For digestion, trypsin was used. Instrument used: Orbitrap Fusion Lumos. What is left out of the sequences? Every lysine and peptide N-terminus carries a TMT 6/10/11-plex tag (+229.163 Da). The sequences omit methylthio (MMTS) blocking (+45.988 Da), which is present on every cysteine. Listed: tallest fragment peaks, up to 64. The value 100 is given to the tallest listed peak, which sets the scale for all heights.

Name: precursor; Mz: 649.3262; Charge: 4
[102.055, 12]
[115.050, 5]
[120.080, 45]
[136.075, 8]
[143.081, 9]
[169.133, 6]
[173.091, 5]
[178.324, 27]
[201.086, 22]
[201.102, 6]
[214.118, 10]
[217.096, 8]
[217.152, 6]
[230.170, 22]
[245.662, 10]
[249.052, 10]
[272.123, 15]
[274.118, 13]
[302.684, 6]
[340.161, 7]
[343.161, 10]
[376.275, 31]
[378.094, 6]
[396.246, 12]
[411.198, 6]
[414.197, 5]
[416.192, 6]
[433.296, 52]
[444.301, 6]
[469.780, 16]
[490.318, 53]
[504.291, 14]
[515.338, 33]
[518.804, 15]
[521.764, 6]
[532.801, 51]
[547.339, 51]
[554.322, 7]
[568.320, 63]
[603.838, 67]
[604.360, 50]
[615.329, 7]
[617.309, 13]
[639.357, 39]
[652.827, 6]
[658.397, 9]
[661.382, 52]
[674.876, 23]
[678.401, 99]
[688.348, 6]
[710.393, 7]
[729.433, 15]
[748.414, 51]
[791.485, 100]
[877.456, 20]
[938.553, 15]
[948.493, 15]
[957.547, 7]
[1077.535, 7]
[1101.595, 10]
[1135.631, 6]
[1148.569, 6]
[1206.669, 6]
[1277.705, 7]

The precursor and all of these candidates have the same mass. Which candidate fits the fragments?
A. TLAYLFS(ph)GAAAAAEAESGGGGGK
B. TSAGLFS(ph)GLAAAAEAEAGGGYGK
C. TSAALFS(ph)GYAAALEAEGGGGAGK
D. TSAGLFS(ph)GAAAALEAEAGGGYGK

The answer is A.

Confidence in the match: 99%
Labelled peaks: 376.275: y1 +K; 433.296: y2 +G; 217.152: y2²⁺; 490.318: y3 +G; 245.662: y3²⁺; 547.339: y4 +G; 604.360: y5 +G; 302.684: y5²⁺; 661.382: y6 +G; 748.414: y7 +S; 877.456: y8 +E; 948.493: y9 +A; 1077.535: y10 +E; 1148.569: y11 +A; 444.301: b2 +TL; 515.338: b3 +A; 678.401: b4 +Y; 791.485: b5 +L; 938.553: b6 +F; 1135.631: b9-H3PO4; 1206.669: b10-H3PO4; 1277.705: b11-H3PO4; 115.050: int. GG; 143.081: int. AA; 173.091: int. AE-CO; 201.086: int. AE; 214.118: int. AAA; 272.123: int. AAE; 343.161: int. AAAE; 102.055: Imm-E; 120.080: Imm-F; 136.075: Imm-Y; 230.170: intact tag